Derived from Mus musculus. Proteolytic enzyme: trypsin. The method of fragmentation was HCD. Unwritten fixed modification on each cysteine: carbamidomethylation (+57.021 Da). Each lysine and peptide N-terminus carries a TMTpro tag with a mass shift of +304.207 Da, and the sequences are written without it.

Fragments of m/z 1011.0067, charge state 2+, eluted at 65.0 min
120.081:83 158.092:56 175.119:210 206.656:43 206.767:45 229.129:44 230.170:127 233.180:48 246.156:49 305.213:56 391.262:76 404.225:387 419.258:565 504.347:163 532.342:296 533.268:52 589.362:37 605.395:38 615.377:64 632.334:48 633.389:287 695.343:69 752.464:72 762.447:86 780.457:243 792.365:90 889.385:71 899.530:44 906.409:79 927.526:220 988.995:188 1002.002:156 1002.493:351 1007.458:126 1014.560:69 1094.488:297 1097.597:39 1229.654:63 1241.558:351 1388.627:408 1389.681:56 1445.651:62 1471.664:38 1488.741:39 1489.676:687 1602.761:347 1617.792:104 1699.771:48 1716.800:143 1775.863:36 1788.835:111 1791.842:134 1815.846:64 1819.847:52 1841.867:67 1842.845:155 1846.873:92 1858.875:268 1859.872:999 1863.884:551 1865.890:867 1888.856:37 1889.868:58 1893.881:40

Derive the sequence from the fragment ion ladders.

The precursor ion at m/z 1011.0067 carries charge 2+, so its neutral mass is 2019.999 Da.

y ladder (C-terminus first), start = water + proton (19.018):
y1 175.119: +156.101 = R
y2 246.156: +71.037 = A
y4 404.225: +158.069 = a gap that could be A + S, or G + T
y5 533.268: +129.043 = E
y6 632.334: +99.066 = V
y7 792.365: +160.031 = C(+57.02)
y8 906.409: +114.044 = N
y9 1007.458: +101.049 = T
y10 1094.488: +87.030 = S
y11 1241.558: +147.070 = F
y12 1388.627: +147.069 = F
y13 1489.676: +101.049 = T
y14 1602.761: +113.085 = L/I
What remains between the final y ion and the whole peptide (MH+)? 418.25 = N with the terminal +304.21

The b ions, taken from the N-terminus, build up from a proton (1.007):
b1 419.258: +418.251 = N with the terminal +304.21
b2 532.342: +113.084 = L/I
b3 633.389: +101.047 = T
b4 780.457: +147.068 = F
b5 927.526: +147.069 = F
b6 1014.560: +87.034 = S
b8 1229.654: +215.094 = a gap that could be N + T, or Q + S
b9 1389.681: +160.027 = C(+57.02)
b10 1488.741: +99.060 = V
b11 1617.792: +129.051 = E
b13 1775.863: +158.071 = a gap that could be A + S, or G + T
Between the last b ion and the whole peptide (MH+ - H2O): 227.13 = a gap that could be A + R, or L/I + N, or Q + V

From these steps alone: NLTFFSTNCVE[158.071]AR. L stands for leucine or isoleucine, which have the same mass.

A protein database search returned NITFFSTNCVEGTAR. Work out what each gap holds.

- GT: calculated 158.069, observed 158.071
Calculated mass 2020.001 Da; observed 2019.999 Da.

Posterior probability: 0.99
Peak identities:
- 175.119: y1
- 246.156: y2
- 404.225: y4
- 533.268: y5
- 632.334: y6
- 792.365: y7
- 906.409: y8
- 1007.458: y9
- 1094.488: y10
- 1241.558: y11
- 1388.627: y12
- 1489.676: y13
- 1602.761: y14
- 419.258: b1
- 532.342: b2
- 633.389: b3
- 780.457: b4
- 927.526: b5
- 1014.560: b6
- 1229.654: b8
- 1389.681: b9
- 1488.741: b10
- 1617.792: b11
- 1775.863: b13
- 158.092: y1-NH3
- 229.129: y2-NH3
- 889.385: y8-NH3
- 1471.664: y13-H2O
- 615.377: b3-H2O
- 762.447: b4-H2O
- 1097.597: b7-H2O
- 391.262: a1
- 504.347: a2
- 605.395: a3
- 752.464: a4
- 899.530: a5
- 1002.002: prec-H2O 2+
- 1002.493: prec-NH3 2+
- 120.081: imm F
- 305.213: tag ion